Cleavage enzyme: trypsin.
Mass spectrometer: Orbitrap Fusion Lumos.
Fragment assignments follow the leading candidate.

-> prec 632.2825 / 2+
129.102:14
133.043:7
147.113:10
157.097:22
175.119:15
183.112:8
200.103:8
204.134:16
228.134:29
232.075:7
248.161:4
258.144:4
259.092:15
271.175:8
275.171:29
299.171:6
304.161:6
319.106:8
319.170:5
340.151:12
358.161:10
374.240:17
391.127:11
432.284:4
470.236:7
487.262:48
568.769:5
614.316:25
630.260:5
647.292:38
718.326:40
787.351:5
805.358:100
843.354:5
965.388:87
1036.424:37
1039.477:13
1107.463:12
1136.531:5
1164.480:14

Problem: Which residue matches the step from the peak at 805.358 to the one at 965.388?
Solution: The two peaks differ by 160.030; this matches cysteine (C) with carbamidomethylation, residue mass 160.031.

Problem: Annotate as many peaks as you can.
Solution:
mz,ion
175.119,y1 +R
319.170,y3 +GS
487.262,y5 +PA
647.292,y6 +C(cam)
718.326,y7 +A
805.358,y8 +S
965.388,y9 +C(cam)
1036.424,y10 +A
1107.463,y11 +A
1164.480,y12 +G
157.097,b2 +VG
228.134,b3 +A
299.171,b4 +A
470.236,y5-NH3
630.260,y6-NH3
787.351,y8-H2O
129.102,a2
271.175,a4
200.103,int. GAA
232.075,int. AC(cam)
319.106,int. AC(cam)S
133.043,imm(C(cam))

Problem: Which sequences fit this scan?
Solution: VGAAC(cam)SAC(cam)PAGSR - almost certain

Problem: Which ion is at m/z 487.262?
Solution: Assignment for m/z 487.262: y5, i.e. the last 5 residues (PAGSR), charge 1+.